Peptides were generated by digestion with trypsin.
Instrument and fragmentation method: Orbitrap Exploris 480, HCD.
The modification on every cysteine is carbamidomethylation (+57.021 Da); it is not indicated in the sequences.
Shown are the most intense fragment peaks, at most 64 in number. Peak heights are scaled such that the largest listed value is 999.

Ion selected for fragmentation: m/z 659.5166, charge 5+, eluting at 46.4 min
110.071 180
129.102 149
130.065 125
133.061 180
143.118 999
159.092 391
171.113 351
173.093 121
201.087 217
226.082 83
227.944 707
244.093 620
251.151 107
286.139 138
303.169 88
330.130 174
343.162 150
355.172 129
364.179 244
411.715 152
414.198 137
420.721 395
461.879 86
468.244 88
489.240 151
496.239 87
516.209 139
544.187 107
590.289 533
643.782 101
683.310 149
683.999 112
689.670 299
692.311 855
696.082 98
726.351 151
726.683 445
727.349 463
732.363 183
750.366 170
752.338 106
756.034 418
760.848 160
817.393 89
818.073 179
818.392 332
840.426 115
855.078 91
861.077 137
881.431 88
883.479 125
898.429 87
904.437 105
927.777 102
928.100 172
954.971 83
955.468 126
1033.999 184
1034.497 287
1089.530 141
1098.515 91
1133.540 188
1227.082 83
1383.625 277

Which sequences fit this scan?
GLDQVAEEWAQGTFKLHPSDEDIHTANER, near certain

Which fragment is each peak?
489.240 y4
590.289 y5 +T
727.349 y6 +H
364.179 y6++
840.426 y7 +I
420.721 y7++
955.468 y8 +D
643.782 y11++ +SDE
1383.625 y12 +P
692.311 y12++
461.879 y12+++
760.848 y13++ +H
817.393 y14++ +L
881.431 y15++ +K
954.971 y16++ +F
1033.999 y18++ +GT
689.670 y18+++
732.363 y19+++ +Q
1133.540 y20++ +A
756.034 y20+++
818.073 y21+++ +W
861.077 y22+++ +E
927.777 y24+++ +AE
171.113 b2 +GL
286.139 b3 +D
414.198 b4 +Q
355.172 y6-H2O++
411.715 y7-H2O++
683.310 y12-H2O++
752.338 y13-NH3++
1089.530 y19-NH3++
496.239 b5-NH3
143.118 a2
173.093 TA internal
201.087 AE internal
244.093 DQ internal
251.151 LH internal
330.130 AEE internal
343.162 DQV internal
516.209 AEEW internal
544.187 PSDED internal
110.071 H immonium
159.092 W immonium
1034.497 y18++ M+1